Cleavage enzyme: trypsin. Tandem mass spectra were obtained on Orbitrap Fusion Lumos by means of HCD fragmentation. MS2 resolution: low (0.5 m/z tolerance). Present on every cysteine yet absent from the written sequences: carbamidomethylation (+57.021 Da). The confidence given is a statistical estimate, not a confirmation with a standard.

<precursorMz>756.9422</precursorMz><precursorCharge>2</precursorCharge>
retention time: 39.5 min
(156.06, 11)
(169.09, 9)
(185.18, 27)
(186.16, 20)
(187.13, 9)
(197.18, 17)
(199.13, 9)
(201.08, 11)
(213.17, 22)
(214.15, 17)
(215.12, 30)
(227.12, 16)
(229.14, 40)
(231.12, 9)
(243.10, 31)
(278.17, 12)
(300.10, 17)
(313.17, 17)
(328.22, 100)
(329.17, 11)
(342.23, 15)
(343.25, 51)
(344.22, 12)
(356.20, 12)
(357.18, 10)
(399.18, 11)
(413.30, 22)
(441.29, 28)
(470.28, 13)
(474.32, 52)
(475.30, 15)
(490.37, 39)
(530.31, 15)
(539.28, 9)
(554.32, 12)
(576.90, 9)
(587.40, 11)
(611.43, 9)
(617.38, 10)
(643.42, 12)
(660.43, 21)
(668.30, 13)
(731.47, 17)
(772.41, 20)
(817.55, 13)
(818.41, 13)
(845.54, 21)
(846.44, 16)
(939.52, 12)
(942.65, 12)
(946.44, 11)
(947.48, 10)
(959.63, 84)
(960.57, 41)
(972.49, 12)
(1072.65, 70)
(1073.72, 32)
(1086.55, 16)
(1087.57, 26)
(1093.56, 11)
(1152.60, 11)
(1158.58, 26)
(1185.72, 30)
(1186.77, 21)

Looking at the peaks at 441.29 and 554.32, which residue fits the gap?
The distance between the peaks is 113.03, which fits the residue mass of leucine or isoleucine (L/I), 113.08.

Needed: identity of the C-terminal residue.
Lysine, symbol K.

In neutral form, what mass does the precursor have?
Computed: 1511.870 Da. Method: (m/z − 1.00728) × 2.

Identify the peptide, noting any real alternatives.
1. IDVLINNAGIFPVK: 0.99

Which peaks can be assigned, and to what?
201.08 a2+ | 229.14 b2+ | 328.22 b3+ | 343.25 y3+ | 413.30 a4+ | 441.29 b4+ | 490.37 y4+ | 554.32 b5+ | 660.43 y6+ | 668.30 b6+ | 731.47 y7+ | 845.54 y8+ | 959.63 y9+ | 960.57 y9+ isotope | 1072.65 y10+ | 1073.72 y10+ isotope | 1152.60 b11-H2O+ | 1185.72 y11+ | 1186.77 y11+ isotope

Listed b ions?
b2, b3, b4, b5 and b6.